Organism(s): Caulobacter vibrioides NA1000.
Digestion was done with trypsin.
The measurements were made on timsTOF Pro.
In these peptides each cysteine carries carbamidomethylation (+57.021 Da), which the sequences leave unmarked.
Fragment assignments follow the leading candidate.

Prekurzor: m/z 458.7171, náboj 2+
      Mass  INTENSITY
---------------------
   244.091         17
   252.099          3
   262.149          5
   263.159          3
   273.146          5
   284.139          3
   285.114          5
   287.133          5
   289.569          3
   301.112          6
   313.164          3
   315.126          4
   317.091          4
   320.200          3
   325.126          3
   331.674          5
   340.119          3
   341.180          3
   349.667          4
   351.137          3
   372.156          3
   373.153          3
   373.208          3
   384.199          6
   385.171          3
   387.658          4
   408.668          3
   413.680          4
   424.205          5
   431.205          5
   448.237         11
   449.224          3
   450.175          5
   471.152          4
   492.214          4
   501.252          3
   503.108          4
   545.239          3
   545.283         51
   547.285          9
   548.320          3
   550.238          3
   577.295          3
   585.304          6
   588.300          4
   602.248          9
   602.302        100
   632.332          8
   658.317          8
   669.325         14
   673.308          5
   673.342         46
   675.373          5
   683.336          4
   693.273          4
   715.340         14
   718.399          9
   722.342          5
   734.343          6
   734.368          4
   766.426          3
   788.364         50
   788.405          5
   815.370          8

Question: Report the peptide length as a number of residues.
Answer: Residues: 9.

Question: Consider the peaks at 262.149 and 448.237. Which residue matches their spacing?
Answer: Observed 186.088, residue mass 186.079, matched to tryptophan (W).

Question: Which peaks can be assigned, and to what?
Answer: 262.149 y2; 448.237 y3; 545.283 y4; 273.146 y4++; 602.302 y5; 673.342 y6; 788.364 y7; 244.091 b3; 315.126 b4; 372.156 b5; 431.205 y3-NH3; 287.133 a4; 284.139 int PW

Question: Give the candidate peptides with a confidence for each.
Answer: GADAGPWSR
Reliability: 0.99